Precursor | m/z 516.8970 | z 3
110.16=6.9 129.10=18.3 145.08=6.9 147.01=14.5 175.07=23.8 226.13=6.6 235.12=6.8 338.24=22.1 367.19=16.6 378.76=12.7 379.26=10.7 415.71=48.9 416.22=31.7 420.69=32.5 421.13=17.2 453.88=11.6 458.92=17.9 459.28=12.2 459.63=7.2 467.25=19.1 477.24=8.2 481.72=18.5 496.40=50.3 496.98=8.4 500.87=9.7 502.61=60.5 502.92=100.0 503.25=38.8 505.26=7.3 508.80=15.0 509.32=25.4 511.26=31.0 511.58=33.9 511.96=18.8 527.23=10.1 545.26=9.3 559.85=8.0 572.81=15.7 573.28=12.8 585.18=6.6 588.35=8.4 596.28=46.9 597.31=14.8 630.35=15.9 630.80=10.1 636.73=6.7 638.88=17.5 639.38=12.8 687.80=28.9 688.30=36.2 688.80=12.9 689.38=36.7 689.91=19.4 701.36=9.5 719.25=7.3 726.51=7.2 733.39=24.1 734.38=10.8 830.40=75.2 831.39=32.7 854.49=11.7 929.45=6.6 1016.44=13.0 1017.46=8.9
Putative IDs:
1. (+43.01)-MDDKSVPHEEYR - 0.85
Elemental formula: C64H97N19O24S; Calculated mass: 1547.6675 Da; Matched intensity: 44%; Bonds covered: 9 of 11; Source protein: Myelin expression factor 2 (MYEF2, Q9P2K5); Organism: Homo sapiens; Measured neutral mass: 1547.669 Da; Residues whose order the peaks leave open: M1-D2, Y11-R12
Matched peaks: y6 at 830.40 | y6++ at 415.71 | y4 at 596.28 | y6 isotope at 831.39 | y10+++ at 420.69 | p-H2O+++ at 511.26 | y11++ or b11++ at 687.80 | y5 at 733.39 | b1 or y1 at 175.07 | y2 at 338.24 | y3 at 467.25 | y11+++ or b11+++ at 458.92 | y5++ at 367.19 | y10++ at 630.35 | y9++ at 572.81 | y8++ at 508.80 | y4 isotope at 597.31 | a1 at 147.01 | y8 at 1016.44 | y5 isotope at 734.38 | b6-H2O at 701.36 | y8 isotope at 1017.46 | b8++ at 477.24 | b6 at 719.25 | a4 at 505.26 | immonium H at 110.16 | y7 at 929.45

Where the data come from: The analysed material came from Homo sapiens. The digest was prepared with trypsin. Mass spectrometer Orbitrap Fusion Lumos, fragmentation HCD. Expect fragment mass errors of up to 0.5 m/z.